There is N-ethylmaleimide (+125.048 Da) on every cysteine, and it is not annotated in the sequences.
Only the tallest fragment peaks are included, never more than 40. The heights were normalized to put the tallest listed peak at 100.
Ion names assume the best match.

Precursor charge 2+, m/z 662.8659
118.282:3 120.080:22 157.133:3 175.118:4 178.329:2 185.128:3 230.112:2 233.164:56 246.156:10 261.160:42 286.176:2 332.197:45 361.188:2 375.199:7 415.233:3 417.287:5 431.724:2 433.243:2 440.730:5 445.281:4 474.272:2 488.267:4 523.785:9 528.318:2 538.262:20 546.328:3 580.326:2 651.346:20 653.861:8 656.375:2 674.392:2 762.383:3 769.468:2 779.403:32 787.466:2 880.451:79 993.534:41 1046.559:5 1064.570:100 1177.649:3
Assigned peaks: 175.118 y1; 246.156 y2; 375.199 y3; 538.262 y4; 651.346 y5; 779.403 y6; 880.451 y7; 440.730 y7^2; 993.534 y8; 1064.570 y9; 1177.649 y10; 261.160 b2; 332.197 b3; 445.281 b4; 546.328 b5; 674.392 b6; 787.466 b7; 762.383 y6-NH3; 431.724 y7-H2O^2; 488.267 y8-H2O^2; 1046.559 y9-H2O; 523.785 y9-H2O^2; 580.326 y10-H2O^2; 528.318 b5-H2O; 656.375 b6-H2O; 233.164 a2; 417.287 a4; 653.861 precursor-H2O^2; 157.133 internal-LA-CO; 185.128 internal-LA; 230.112 internal-TQ; 286.176 internal-ALT; 120.080 imm F
Sequence: FLALTQLYEAR
Conf.: 99%
Alternatives: nothing close
Molecular formula: C62H97N15O17
Calculated monoisotopic mass: 1323.7187 Da
Mass error: -1.1 ppm
Matched intensity: 97%
Bond coverage: 10 of 10
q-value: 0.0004

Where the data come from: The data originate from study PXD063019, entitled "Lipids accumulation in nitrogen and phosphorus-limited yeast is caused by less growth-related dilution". The study covers Yarrowia lipolytica and Rhodotorula toruloides. Recorded for this sample: strain: IFO0880; material: cells; method: label-free data-dependent acquisition, Orbitrap Fusion Lumos. Protease: trypsin. Precursor fragmentation: HCD.